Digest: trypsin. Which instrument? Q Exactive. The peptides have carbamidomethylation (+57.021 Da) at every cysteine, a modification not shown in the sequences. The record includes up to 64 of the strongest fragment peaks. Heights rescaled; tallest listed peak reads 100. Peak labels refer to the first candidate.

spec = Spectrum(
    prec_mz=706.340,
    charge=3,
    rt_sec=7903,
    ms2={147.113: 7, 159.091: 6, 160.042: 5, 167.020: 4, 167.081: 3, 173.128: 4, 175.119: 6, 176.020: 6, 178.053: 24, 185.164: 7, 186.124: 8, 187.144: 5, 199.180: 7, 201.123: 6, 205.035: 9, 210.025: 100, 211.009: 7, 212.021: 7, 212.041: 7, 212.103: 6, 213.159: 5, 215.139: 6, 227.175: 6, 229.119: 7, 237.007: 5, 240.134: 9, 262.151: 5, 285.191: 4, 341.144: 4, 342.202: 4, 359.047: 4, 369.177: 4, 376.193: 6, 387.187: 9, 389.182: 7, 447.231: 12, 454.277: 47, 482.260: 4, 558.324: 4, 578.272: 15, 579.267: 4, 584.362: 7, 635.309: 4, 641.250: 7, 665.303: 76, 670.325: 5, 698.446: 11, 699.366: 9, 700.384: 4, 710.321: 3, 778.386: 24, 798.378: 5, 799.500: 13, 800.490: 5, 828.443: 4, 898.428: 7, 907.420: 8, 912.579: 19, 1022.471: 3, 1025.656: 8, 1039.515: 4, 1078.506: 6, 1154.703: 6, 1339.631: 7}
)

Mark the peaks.
y1+ 175.119 | y2+ 262.151 | y3+ 376.193 | y4+ 447.231 | y5+ 578.272 | y6+ 665.303 | y7+ 778.386 | b2+ 186.124 | b3+ 285.191 | b9+ 1039.515 | b12+ 1339.631 | internal PNE 341.144 | internal PNEGNE 641.250 | immonium W 159.091

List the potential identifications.
GKVWLDPNEGNEISMANSR
Chance of being right: 99%

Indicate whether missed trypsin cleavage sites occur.
1 found, after K2.

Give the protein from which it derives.
Ribosomal protein L19 (LOC104224431, A0A1U7WJF7, Nicotiana sylvestris), residues 20 to 38 (other genes whose proteins hold it: 5).